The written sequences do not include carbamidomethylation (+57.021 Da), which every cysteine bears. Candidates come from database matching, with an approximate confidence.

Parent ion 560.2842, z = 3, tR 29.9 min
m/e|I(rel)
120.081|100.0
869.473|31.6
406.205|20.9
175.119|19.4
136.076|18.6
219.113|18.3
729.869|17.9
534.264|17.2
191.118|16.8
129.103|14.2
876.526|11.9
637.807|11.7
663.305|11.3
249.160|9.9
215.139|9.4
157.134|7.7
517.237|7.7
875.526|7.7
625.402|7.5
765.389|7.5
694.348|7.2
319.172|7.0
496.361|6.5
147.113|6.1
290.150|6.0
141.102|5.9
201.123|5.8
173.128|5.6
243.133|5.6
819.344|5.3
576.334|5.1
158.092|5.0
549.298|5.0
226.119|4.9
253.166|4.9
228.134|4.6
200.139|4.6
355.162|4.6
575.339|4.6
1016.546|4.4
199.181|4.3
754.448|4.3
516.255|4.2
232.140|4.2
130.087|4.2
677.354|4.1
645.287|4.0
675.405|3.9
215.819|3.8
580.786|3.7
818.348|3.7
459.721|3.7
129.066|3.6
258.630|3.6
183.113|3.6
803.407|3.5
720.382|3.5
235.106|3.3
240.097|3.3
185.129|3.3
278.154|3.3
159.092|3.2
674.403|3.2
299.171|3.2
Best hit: IRLLEEDFEQSSGR (high)
Calculated mass: 1677.8322 Da | Precursor mass error: -0.9 ppm | Intensity explained: 49% | Bond coverage: 10 of 13 | Source protein: Tropomyosin (Q95PU1) | Position in protein: 92-105 | Species: Echinococcus multilocularis | Neutral mass: 1677.831 Da | Order not shown by the fragments: I1-L4
Annotation: 120.081 [F immonium] | 158.092 [y1-NH3] | 175.119 [y1] | 215.139 [LE-CO internal] | 232.140 [y2] | 243.133 [LE internal] | 253.166 [b2-NH3] | 258.630 [y5-H2O++] | 319.172 [y3] | 406.205 [y4] | 496.361 [b4] | 516.255 [y5-H2O] | 517.237 [y5-NH3] | 534.264 [y5] | 625.402 [b5] | 663.305 [y6] | 754.448 [b6] | 869.473 [b7] | 1016.546 [b8]

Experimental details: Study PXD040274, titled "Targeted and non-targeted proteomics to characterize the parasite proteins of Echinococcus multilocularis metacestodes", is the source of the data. Taxonomy: Echinococcus multilocularis. Protease: trypsin. Method used for fragmentation: HCD.